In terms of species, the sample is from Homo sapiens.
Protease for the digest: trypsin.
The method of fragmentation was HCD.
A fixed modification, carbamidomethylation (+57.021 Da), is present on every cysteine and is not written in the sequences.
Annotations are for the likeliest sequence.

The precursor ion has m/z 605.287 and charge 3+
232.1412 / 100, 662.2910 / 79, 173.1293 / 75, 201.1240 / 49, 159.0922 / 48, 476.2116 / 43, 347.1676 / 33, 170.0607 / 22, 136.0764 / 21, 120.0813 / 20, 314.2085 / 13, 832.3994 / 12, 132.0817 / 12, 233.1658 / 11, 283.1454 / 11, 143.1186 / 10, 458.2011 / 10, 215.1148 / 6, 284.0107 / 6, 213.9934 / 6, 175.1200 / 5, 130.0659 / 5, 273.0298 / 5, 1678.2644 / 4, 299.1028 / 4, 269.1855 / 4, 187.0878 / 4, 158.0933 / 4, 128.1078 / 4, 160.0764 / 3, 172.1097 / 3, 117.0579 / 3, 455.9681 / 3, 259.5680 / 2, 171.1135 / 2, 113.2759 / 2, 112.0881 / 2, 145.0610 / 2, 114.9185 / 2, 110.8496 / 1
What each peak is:
y1	175.1200
y2	232.1412
y3	347.1676
y4	476.2116
y5	662.2910
y7	832.3994
b2	201.1240
b3	314.2085
y1-NH3	158.0933
y2-NH3	215.1148
y4-H2O	458.2011
a2	173.1293
GL-CO internal	143.1186
GL internal	171.1135
immonium R-NH3	112.0881
immonium F	120.0813
immonium Y	136.0764
immonium W	159.0922
Potential peptides:
  SLLFYDDGAGLWEDGR, probability 99%
Mods: none | Calculated mass: 1812.8319 Da | From protein: Cyclic AMP-responsive element-binding protein 3-like protein 1 (CREB3L1, Q96BA8) | Location: 424-439 | Taxon: Homo sapiens